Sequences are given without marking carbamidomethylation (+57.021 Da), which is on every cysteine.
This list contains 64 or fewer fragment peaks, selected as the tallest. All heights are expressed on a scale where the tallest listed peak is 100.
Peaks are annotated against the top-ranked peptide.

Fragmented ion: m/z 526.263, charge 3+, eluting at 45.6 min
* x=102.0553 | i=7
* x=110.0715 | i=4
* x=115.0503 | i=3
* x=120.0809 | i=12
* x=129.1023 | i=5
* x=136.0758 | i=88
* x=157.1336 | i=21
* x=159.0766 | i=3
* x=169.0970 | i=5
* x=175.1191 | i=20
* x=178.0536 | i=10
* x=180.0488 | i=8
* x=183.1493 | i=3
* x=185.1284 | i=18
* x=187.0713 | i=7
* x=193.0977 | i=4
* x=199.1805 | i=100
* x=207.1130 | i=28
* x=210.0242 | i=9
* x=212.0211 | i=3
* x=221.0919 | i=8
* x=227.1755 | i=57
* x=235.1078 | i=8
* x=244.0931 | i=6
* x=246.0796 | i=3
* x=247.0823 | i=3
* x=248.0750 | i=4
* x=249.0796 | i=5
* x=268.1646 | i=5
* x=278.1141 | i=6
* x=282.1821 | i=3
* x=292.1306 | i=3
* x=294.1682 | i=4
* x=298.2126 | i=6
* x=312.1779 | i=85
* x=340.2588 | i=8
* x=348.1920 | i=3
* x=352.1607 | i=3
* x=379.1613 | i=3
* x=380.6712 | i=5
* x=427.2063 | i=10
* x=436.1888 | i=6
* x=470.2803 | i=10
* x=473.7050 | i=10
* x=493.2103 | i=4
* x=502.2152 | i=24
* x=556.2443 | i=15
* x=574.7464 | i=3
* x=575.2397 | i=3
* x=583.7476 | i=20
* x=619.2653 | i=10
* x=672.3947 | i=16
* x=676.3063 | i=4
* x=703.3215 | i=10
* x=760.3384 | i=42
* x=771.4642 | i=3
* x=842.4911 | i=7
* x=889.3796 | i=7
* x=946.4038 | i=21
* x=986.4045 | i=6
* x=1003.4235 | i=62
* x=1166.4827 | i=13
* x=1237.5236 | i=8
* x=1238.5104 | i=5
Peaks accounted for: 199.18 a(2) | 136.08 immonium Y | 312.18 y(2) | 1003.42 y(9) | 227.18 b(2) | 760.34 y(6) | 207.11 int. AY-28 | 502.22 y(9)^2 | 946.40 y(8) | 157.13 int. LA-28 | 583.75 y(10)^2 | 175.12 y(1) | 185.13 int. LA | 556.24 y(4) | 1166.48 y(10) | 120.08 immonium F | 473.71 y(8)^2 | 427.21 y(3) | 703.32 y(5) | 619.27 y(11)^2 | 235.11 int. AY | 1237.52 y(11) | 221.09 int. YG | 340.26 b(3) | 889.38 y(7) | 102.06 immonium E | 187.07 int. GE | 298.21 int. LLA | 278.11 int. YGG | 986.40 y(9)-17 | 436.19 y(7)-18^2 | 244.09 int. GGE | 380.67 y(6)^2 | 193.10 int. YG-28 | 493.21 y(9)-18^2 | 110.07 immonium H | 294.17 y(2)-18 | 292.13 int. AYG | 159.08 int. GE-28 | 348.19 int. LAY | 115.05 int. GG | 352.16 y(5)^2 | 574.75 y(10)-18^2
Rank 1: LLLAYGGEGFEDHR
Estimated probability: 0.99
PTMs: none
Monoisotopic mass: 1575.7682 Da
Intensity explained: 87%
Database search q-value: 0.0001
Precursor neutral mass: 1575.767 Da
Order not fixed by the main ion series: none

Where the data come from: Protease: trypsin. Spectra were acquired by HCD fragmentation; the instrument was Q Exactive.